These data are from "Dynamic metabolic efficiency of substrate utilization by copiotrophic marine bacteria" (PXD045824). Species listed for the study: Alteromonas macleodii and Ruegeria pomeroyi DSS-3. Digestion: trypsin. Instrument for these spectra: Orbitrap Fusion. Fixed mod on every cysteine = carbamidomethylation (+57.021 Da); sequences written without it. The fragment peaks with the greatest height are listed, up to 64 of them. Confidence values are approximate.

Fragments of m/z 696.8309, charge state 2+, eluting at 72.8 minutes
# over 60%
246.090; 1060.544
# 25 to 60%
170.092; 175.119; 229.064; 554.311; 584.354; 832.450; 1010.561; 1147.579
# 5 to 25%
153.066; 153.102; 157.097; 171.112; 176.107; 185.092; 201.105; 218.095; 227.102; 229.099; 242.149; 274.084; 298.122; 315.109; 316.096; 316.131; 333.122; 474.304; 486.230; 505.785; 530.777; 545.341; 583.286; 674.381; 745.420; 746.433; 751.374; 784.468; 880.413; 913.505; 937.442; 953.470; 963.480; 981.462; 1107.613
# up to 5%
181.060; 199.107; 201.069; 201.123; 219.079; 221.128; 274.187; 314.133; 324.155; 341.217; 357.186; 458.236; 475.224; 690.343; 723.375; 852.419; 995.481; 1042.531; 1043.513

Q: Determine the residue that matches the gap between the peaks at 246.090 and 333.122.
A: The interval measures 87.032 and matches serine (S), residue mass 87.032.

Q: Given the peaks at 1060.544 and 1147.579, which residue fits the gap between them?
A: The distance between the peaks is 87.035, which fits the residue mass of serine (S), 87.032.

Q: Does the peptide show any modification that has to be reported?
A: The answer is no.

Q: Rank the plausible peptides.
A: NMSPMSAEATVVR (prob. 99%)

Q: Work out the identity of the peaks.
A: [(157.097, "int(SP-CO)"), (175.119, "y1"), (185.092, "int(SP)"), (201.069, "int(MS-H2O)"), (201.105, "int(PM-CO)"), (201.123, "int(TV)"), (218.095, "a2"), (219.079, "int(MS)"), (229.064, "b2-NH3"), (229.099, "int(PM)"), (246.090, "b2"), (274.187, "y2"), (298.122, "int(MSP-H2O)"), (315.109, "b3-H2O"), (316.096, "b3-NH3"), (316.131, "int(MSP)"), (333.122, "b3"), (474.304, "y4"), (530.777, "y10(2+)"), (545.341, "y5"), (674.381, "y6"), (745.420, "y7"), (832.450, "y8"), (1042.531, "y10-H2O"), (1043.513, "y10-NH3"), (1060.544, "y10"), (1147.579, "y11")]

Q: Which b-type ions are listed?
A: b2 and b3.